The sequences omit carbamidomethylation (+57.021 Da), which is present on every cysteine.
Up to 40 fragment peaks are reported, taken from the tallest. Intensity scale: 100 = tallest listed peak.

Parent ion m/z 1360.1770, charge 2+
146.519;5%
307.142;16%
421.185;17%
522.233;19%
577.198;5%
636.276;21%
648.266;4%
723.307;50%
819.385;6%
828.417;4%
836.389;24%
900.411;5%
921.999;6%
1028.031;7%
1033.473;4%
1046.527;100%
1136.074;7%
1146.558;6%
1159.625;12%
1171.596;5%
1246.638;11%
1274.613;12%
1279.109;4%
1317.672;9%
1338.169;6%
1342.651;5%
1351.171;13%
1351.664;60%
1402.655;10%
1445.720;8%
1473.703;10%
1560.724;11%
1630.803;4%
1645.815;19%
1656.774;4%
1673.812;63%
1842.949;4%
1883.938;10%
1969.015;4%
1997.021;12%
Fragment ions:
307.142 → y2 +CK
421.185 → y3 +N
522.233 → y4 +T
636.276 → y5 +N
723.307 → y6 +S
836.389 → y7 +L
1046.527 → y9 +PL
1159.625 → y10 +L
1246.638 → y11 +S
1317.672 → y12 +A
1445.720 → y13 +Q
1842.949 → y16 +RLQ
921.999 → y16++
1028.031 → y18++ +PD
1033.473 → b9
1146.558 → b10 +L
1274.613 → b11 +Q
1402.655 → b12 +Q
1473.703 → b13 +A
1560.724 → b14 +S
1673.812 → b15 +L
1883.938 → b17 +PL
1997.021 → b18 +L
648.266 → b6-NH3
1656.774 → b15-NH3
828.417 → b15-H2O++
1645.815 → a15
1351.171 → prec-H2O++
1351.664 → prec-NH3++
Ranked matches:
1. YTNANTPDRLQQASLPLLSNTNCK - 99%
Precursor mass error: -0.0 ppm
Bonds covered: 15 of 23
Order taken from the database: Y1-T6, P7-D8, P16-L17, C23-K24

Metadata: Proteolysis was carried out with trypsin. How were the ions fragmented? By HCD.